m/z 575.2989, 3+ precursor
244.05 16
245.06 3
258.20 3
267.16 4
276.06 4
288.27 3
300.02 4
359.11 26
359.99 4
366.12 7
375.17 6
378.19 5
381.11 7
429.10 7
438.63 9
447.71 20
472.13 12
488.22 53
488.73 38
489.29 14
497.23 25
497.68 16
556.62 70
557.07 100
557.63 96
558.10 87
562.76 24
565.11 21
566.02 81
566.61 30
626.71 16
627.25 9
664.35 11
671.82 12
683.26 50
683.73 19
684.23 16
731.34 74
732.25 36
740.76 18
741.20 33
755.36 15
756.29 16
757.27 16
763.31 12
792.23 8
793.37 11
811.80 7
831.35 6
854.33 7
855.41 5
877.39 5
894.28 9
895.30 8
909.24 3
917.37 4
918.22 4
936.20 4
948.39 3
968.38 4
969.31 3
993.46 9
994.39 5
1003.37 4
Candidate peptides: {"RFFLENSVMQIDPK": "high, 99%"}
Modified residues: none
Formula: C78H122N20O22S
Error: -0.8 ppm
Bond coverage: 7 of 13
Protein: Cyclin CCL1 (CCL1, P37366)
Species: Saccharomyces cerevisiae
Precursor neutral mass: 1722.875 Da
Fragment assignments: 731.34: y6, 488.22: b8-H2O++, 683.26: b11++, 732.25: y6 M+1, 741.20: b12++, 359.11: y3, 497.23: b8++, 562.76: b9++, 447.71: b7++, 626.71: b10++, 244.05: y2, 472.13: y4, 438.63: b7-H2O++, 993.46: b8, 894.28: b7, 366.12: y6++, 994.39: b8 M+1, 877.39: b7-NH3, 917.37: y8, 359.99: y3 M+1, 276.06: a2

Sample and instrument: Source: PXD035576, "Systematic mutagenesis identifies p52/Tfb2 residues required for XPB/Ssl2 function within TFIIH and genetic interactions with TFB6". Origin (species): Saccharomyces cerevisiae. Conditions of this sample: material: Rad3-protein A immunoprecipitate (TFIIH) from whole-cell extract; medium: CSM minus leucine; extract: IgG pull-down, TEV elution, trypsin digest. The digest was prepared with trypsin. Instrument of acquisition: Orbitrap Eclipse. Fragment m/z values are accurate only to about 0.5.